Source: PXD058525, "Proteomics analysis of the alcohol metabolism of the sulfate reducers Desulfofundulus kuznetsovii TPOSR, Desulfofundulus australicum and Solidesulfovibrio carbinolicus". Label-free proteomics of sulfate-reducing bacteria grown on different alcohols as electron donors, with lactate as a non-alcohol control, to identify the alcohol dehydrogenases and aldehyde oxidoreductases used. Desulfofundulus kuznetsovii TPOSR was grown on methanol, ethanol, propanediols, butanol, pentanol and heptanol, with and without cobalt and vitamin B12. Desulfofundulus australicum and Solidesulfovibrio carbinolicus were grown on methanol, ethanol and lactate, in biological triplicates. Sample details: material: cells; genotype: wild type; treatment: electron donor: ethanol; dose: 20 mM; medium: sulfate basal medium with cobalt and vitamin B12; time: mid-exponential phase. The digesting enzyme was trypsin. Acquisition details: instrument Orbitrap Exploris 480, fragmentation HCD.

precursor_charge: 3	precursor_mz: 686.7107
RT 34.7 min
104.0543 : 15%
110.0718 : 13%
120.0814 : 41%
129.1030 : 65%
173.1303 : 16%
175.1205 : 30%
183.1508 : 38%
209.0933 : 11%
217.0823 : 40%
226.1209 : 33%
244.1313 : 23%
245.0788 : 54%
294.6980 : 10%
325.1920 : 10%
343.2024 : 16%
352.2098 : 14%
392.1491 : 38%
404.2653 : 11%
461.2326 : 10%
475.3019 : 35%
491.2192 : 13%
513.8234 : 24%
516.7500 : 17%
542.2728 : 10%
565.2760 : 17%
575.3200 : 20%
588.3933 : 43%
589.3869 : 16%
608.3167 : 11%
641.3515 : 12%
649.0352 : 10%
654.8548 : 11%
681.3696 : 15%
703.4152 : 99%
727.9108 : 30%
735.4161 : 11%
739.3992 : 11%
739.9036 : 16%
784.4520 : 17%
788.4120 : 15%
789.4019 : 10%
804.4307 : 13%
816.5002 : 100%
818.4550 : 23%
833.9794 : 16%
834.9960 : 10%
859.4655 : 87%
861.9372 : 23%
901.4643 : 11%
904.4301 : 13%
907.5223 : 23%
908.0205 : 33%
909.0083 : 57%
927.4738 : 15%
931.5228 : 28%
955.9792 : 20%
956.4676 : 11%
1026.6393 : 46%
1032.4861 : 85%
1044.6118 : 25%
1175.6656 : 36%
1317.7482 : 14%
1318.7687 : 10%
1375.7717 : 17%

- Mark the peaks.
  y1 +R (175.1205), y3 +TK (404.2653), y4 +A (475.3019), y5 +L (588.3933), y5²⁺ (294.6980), y6 +D (703.4152), y6²⁺ (352.2098), y7 +L (816.5002), y9 +PI (1026.6393), y9²⁺ (513.8234), y11 +YQ (1317.7482), y12²⁺ +H (727.9108), y13²⁺ +L (784.4520), y14²⁺ +V (833.9794), y15²⁺ +F (907.5223), b2 +DE (245.0788), b3 +F (392.1491), b4 +V (491.2192), b7 +LHY (904.4301), b8 +Q (1032.4861), b8²⁺ (516.7500), b9²⁺ +P (565.2760), y6-H2O²⁺ (343.2024), a2 (217.0823), int QP (226.1209), int LHYQ (542.2728), immonium H (110.0718), immonium F (120.0814), y15²⁺ 13C (908.0205)

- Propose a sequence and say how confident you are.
  DEFVLHYQPILDLATKR
P(correct): 99%